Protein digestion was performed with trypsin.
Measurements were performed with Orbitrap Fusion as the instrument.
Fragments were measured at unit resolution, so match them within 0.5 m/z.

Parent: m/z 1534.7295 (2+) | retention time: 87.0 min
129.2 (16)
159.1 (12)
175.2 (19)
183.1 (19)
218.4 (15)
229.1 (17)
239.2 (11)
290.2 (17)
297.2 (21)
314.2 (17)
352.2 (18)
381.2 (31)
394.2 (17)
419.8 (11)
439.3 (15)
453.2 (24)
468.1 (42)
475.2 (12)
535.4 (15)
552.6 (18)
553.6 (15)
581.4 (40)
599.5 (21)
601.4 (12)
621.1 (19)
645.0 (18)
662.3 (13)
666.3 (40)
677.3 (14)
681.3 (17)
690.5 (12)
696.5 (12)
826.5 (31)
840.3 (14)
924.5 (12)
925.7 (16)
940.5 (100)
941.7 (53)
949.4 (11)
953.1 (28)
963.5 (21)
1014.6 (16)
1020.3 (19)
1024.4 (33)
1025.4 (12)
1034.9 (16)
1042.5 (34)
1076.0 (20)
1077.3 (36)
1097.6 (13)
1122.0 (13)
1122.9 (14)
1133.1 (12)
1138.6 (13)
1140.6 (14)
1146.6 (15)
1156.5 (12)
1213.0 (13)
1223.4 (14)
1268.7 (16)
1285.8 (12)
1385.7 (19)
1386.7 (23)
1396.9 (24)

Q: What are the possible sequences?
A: ITHSNLC[+57.0215]SEILQVSTPSEFNDDLSYAK, probability 0.99

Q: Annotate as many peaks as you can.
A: 129.2 [y1-H2O] | 218.4 [y2] | 352.2 [b3] | 381.2 [y3] | 439.3 [b4] | 468.1 [y4] | 535.4 [b5-H2O] | 581.4 [y5] | 666.3 [b6] | 696.5 [y6] | 826.5 [b7] | 1024.4 [b9-H2O] | 1042.5 [b9] | 1122.0 [y20++] | 1138.6 [b10-NH3] | 1268.7 [b11] | 1385.7 [y12] | 1396.9 [b12]

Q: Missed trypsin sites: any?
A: Zero.